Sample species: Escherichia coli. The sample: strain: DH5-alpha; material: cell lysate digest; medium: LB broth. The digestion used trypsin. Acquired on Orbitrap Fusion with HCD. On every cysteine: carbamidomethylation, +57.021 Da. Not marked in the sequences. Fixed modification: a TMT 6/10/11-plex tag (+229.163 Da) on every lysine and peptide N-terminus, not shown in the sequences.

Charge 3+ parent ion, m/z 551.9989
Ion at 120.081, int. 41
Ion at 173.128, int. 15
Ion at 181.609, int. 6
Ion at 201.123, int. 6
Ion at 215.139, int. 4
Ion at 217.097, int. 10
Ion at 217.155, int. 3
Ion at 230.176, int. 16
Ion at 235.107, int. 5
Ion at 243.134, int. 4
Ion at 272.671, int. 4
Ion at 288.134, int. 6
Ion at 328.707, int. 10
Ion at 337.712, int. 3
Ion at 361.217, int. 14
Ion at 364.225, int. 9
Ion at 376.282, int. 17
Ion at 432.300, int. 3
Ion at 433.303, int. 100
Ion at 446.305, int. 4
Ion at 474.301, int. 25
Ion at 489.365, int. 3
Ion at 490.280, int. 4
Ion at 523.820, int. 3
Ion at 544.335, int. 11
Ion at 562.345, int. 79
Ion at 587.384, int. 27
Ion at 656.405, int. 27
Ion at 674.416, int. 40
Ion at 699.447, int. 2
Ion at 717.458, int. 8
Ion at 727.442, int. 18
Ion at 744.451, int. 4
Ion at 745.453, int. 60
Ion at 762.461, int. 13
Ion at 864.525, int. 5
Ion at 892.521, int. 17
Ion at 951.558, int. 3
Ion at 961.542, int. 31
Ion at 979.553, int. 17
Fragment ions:
376.28 y1+
433.30 y2+
217.16 y2++
562.35 y3+
762.46 y5+
361.22 b1+
474.30 b2+
587.38 b3+
674.42 b4+
745.45 b5+
892.52 b6+
979.55 b7+
544.34 y3-H2O+
272.67 y3-H2O++
744.45 y5-H2O+
656.41 b4-H2O+
727.44 b5-H2O+
961.54 b7-H2O+
446.31 a2+
717.46 a5+
864.53 a6+
951.56 a7+
120.08 immonium F
Sequence: MILSAFSLEGK
Reliability: near certain, 99%
Calculated mass: 1652.9577 Da
Intensity explained: 84%
Bond coverage: 10 of 10
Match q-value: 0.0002
Measured neutral mass: 1652.975 Da